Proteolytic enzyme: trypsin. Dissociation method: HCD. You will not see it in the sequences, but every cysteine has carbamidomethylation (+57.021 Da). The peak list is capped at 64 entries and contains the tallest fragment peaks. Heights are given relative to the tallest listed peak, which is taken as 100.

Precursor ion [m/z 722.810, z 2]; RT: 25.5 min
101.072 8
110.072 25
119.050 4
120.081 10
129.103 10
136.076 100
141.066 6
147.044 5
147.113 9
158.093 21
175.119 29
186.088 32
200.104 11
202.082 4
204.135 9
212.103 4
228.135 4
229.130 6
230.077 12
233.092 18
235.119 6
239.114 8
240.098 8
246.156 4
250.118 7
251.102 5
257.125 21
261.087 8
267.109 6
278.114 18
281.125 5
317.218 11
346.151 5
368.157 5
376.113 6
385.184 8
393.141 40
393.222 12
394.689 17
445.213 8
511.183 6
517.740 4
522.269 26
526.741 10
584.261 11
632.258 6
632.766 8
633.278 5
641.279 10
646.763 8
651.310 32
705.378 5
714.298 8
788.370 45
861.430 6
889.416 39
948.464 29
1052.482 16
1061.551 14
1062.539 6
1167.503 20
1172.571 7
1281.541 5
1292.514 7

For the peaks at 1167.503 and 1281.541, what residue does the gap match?
Measured gap 114.038 versus residue mass 114.043: a match to asparagine (N).

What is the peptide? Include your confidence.
YNDYTHEEFAR 0.99

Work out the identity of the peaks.
110.07 is imm H, 120.08 is imm F, 136.08 is imm Y, 158.09 is y1-NH3, 175.12 is y1, 202.08 is internal-ND-CO, 229.13 is y2-NH3, 230.08 is internal-ND, 239.11 is internal-TH, 246.16 is y2, 250.12 is a2, 261.09 is b2-NH3, 267.11 is internal-HE, 278.11 is b2, 368.16 is internal-THE, 376.11 is b3-NH3, 393.14 is b3, 393.22 is y3, 394.69 is y6++, 445.21 is y7++, 517.74 is y8-H2O++, 522.27 is y4, 526.74 is y8++, 584.26 is y9++, 632.77 is y10-NH3++, 641.28 is y10++, 651.31 is y5, 714.30 is precursor-NH3++, 788.37 is y6, 889.42 is y7, 1052.48 is y8, 1167.50 is y9, 1281.54 is y10

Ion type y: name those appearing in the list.
y1, y2, y3, y4, y5, y6, y7, y8, y9 and y10.